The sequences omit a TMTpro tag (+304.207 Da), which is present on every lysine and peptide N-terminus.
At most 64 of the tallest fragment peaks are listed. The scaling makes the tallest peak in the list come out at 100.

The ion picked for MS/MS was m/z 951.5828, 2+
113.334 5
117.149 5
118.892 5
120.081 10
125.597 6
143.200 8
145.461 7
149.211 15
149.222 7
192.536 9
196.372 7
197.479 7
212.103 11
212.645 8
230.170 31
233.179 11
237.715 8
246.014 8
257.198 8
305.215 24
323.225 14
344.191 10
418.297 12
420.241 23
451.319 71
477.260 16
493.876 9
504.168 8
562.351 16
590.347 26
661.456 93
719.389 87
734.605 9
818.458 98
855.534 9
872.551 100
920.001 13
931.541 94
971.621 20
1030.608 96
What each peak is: 212.103: PN internal, 305.215: cleaved tag, 420.241: b(1), 451.319: y(1), 477.260: b(2), 562.351: a(3), 590.347: b(3), 661.456: y(3), 719.389: b(4), 818.458: b(5), 855.534: y(5)-NH3, 872.551: y(5), 931.541: b(6), 971.621: y(6), 1030.608: b(7)
Best hit: DGLEVIVPNPIK
Estimated confidence: 0.99
PTMs: only the fixed ones
Formula: C75[13C]14H150N16[15N]4O24
Calculated mass: 1901.1483 Da
Precursor error: +1.4 ppm
Explained intensity: 77%
Cleavages seen: 9 of 11
Protein match: Titin (Ttn, A2ASS6)
Organism: Mus musculus
Order not shown by the fragments: P8-N9, P10-I11

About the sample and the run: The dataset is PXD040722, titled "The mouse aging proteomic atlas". Species of origin: Mus musculus. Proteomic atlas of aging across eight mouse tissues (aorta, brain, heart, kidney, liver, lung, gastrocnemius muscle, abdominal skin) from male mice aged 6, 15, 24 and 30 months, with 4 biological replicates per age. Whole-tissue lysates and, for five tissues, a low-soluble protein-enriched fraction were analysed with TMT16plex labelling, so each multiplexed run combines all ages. Sample details: strain: C57BL/6J; genotype: wild type; mixed in run: ages 6, 15, 24 and 30 months. Digested with trypsin. MS/MS acquired on Orbitrap Fusion Lumos.